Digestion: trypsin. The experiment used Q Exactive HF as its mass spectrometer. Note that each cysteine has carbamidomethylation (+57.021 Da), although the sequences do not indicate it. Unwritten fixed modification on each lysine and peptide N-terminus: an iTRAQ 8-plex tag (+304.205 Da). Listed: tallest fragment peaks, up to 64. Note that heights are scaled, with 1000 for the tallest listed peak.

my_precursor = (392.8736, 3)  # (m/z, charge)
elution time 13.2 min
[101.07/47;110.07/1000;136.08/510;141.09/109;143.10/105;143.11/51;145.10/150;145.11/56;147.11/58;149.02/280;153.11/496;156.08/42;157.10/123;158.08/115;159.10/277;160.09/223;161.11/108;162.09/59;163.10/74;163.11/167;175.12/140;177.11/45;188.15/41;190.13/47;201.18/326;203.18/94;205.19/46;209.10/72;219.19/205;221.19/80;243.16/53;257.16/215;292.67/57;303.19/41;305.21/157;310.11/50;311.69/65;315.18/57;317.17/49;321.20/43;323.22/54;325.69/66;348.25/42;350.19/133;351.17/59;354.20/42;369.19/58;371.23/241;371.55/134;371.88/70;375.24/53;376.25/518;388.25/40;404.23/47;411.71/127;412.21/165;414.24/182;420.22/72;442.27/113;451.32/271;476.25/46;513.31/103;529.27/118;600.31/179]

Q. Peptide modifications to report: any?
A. Yes, it has oxidation on M7.

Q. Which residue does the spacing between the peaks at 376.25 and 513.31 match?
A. For a gap of 137.06, the match is histidine (H), with residue mass 137.06.

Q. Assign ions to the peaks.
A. 110.07 is imm(H), 376.25 is b1, 257.16 is b2(2+), 414.24 is y4-CH4SO, 600.31 is y6-CH4SO, 305.21 is intact tag, 175.12 is y1, 350.19 is b4(2+), 513.31 is b2, 315.18 is y3-CH4SO, 292.67 is b3(2+), 348.25 is a1

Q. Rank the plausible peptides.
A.
1. AHADVGM[Oxidation]R - 95%

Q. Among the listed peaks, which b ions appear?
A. b1, b2, b3 and b4.

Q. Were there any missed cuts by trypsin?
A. Count: 0.